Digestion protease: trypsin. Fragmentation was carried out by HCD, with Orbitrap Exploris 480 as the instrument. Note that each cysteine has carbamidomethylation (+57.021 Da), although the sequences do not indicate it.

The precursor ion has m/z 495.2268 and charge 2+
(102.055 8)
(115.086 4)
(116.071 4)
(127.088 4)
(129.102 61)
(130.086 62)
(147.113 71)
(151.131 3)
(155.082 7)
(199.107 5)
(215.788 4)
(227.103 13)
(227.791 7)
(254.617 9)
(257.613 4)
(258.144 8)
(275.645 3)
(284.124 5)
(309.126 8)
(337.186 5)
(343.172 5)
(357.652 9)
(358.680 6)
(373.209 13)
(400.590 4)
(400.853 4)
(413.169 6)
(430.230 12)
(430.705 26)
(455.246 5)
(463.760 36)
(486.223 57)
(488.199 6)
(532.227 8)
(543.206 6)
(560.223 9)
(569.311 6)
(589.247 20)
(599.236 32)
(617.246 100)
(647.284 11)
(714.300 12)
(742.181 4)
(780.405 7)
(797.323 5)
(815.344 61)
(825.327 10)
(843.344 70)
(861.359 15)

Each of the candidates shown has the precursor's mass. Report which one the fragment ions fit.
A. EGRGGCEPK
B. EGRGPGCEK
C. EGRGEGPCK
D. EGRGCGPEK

Answer: D
b and y ions matched: 8 for A, 7 for B, 5 for C and 12 for D.

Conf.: high
Explained peaks: 102.055 (a1), 127.088 (GP-CO internal), 129.102 (y1-H2O), 130.086 (y1-NH3), 147.113 (y1), 155.082 (GP internal), 199.107 (PE-CO internal), 227.103 (PE internal), 258.144 (y2-H2O), 284.124 (GPE internal), 309.126 (b6(2+)), 343.172 (b3), 357.652 (b7(2+)), 373.209 (y3), 413.169 (b8-H2O(2+)), 430.230 (y4), 430.705 (y8(2+)), 486.223 (p-H2O(2+)), 532.227 (a5), 543.206 (b5-NH3), 560.223 (b5), 589.247 (a6), 599.236 (b6-H2O), 617.246 (b6), 647.284 (y6), 714.300 (b7), 815.344 (a8), 825.327 (b8-H2O), 843.344 (b8)